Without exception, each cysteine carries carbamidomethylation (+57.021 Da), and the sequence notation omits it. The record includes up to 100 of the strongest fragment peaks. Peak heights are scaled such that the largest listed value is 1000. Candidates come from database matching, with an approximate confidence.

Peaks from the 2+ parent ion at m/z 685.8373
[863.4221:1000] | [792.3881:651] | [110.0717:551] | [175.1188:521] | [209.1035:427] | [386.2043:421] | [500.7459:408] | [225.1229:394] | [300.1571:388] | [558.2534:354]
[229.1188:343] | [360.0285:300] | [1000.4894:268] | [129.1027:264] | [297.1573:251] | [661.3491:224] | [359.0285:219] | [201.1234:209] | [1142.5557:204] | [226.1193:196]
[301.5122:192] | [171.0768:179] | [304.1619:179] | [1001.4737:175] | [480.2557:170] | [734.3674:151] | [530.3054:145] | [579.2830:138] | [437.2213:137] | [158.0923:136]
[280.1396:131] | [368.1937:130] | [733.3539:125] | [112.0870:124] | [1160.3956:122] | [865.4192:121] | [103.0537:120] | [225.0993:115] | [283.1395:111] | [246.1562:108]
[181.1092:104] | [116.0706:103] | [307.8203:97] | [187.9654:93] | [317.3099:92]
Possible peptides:
* VEAAHAMMVNAAR [99%]
Precursor error: +0.4 ppm; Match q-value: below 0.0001; Taxon: Streptomyces peucetius; Residues whose order the peaks leave open: V1-E2, V9-A11
Fragment assignments:
175.1188,y(1)
246.1562,y(2)
530.3054,y(5)
661.3491,y(6)
792.3881,y(7)
863.4221,y(8)
1000.4894,y(9)
500.7459,y(9)(2+)
1142.5557,y(11)
229.1188,b(2)
300.1571,b(3)
579.2830,b(6)
158.0923,y(1)-NH3
201.1234,a(2)
181.1092,int AH-CO
209.1035,int AH
280.1396,int AAH
110.0717,immonium H
112.0870,immonium R-NH3

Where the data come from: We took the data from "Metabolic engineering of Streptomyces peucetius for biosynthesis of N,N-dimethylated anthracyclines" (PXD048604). Sample species: Streptomyces peucetius subsp. caesius. The peptides come from proteins digested with trypsin. For these measurements the instrument was Q Exactive HF and fragmentation was done by HCD.